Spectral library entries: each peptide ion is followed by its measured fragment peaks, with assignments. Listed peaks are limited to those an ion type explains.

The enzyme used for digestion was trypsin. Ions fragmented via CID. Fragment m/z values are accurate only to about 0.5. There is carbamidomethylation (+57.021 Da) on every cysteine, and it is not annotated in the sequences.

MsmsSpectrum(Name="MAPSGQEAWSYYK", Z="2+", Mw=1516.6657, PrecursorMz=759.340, mz_values=np.array([658.31, 694.01]), intensity_values=np.array([1.000, 0.040]), label=["y11++", "y12++"])
Probability correct: 95%

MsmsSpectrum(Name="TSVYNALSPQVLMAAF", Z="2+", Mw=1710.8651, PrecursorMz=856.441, mz_values=np.array([552.09, 636.11, 731.13, 732.11, 749.12, 818.11, 819.06, 820.17, 836.10, 876.16, 877.14, 963.23, 964.15, 1076.22, 1160.25, 1273.23, 1274.22]), intensity_values=np.array([0.072, 0.053, 0.291, 0.351, 0.556, 0.161, 0.285, 0.141, 0.542, 1.000, 0.609, 0.973, 0.676, 0.076, 0.083, 0.090, 0.059]), label=["y5", "b6", "b7-H2O", "b7-NH3", "b7", "b8-H2O", "b8-NH3", "b8-NH3 iso1", "b8", "y8", "y8 iso1", "y9", "y9 iso1", "y10", "b11", "b12", "b12 iso1"])
Probability correct: 99%